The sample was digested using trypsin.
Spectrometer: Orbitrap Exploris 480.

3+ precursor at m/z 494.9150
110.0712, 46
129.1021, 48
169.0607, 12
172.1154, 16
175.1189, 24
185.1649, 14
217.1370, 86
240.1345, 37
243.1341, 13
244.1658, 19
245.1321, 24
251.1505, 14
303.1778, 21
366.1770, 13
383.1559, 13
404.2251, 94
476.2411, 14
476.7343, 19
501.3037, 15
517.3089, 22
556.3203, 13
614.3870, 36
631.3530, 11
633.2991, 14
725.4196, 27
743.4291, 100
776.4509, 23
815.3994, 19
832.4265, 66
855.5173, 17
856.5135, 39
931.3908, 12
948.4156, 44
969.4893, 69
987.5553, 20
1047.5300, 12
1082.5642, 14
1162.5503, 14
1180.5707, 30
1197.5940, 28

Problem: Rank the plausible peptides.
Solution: EGVDLHSNNLTQR
Certainty: almost certain

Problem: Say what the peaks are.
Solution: y1 at 175.1189 | y2 at 303.1778 | y3 at 404.2251 | y4 at 517.3089 | y5 at 631.3530 | y7 at 832.4265 | y8 at 969.4893 | y9 at 1082.5642 | y10 at 1197.5940 | y7-17 at 815.3994 | y8-18^2 at 476.2411 | y8-17^2 at 476.7343 | b2-18 at 169.0607 | b4-18 at 383.1559 | b6-18 at 633.2991 | b9-18 at 948.4156 | b11-18 at 1162.5503 | internal-LH at 251.1505 | internal-DLH at 366.1770 | Imm-H at 110.0712

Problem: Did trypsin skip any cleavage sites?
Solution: None present.